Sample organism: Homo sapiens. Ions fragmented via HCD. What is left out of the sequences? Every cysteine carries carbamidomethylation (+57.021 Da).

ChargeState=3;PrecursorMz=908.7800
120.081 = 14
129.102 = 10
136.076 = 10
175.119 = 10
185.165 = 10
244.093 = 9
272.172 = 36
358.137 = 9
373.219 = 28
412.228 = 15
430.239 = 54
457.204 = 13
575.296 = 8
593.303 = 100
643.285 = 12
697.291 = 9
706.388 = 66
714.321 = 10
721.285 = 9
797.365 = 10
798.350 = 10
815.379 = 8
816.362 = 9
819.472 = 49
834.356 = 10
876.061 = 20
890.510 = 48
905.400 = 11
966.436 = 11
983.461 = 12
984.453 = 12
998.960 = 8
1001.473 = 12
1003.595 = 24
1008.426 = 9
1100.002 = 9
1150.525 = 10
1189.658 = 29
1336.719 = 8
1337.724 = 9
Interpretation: VNNEWATSVGEGGSFGELALIYGTPR [very high, 99%]
Modifications: none
Calculated monoisotopic mass: 2723.3191 Da
Mass error: -0.3 ppm
Cleavages seen: 15 of 25
Protein: cAMP-dependent protein kinase type I-alpha regulatory subunit (PRKAR1A, P10644)
Taxon: Homo sapiens
Order not fixed by the main ion series: V1-E4, T7-V9, G10-S14, G16-E17
Fragment ions:
175.119  y1
272.172  y2
373.219  y3
430.239  y4
593.303  y5
706.388  y6
819.472  y7
890.510  y8
1003.595  y9
1189.658  y11
1336.719  y12
457.204  b4
643.285  b5
714.321  b6
1001.473  b9
412.228  y4-H2O
575.296  y5-H2O
697.291  b6-NH3
797.365  b7-H2O
983.461  b9-H2O
244.093  int. NE
358.137  int. NNE
120.081  imm F
136.076  imm Y
1337.724  y12 isotope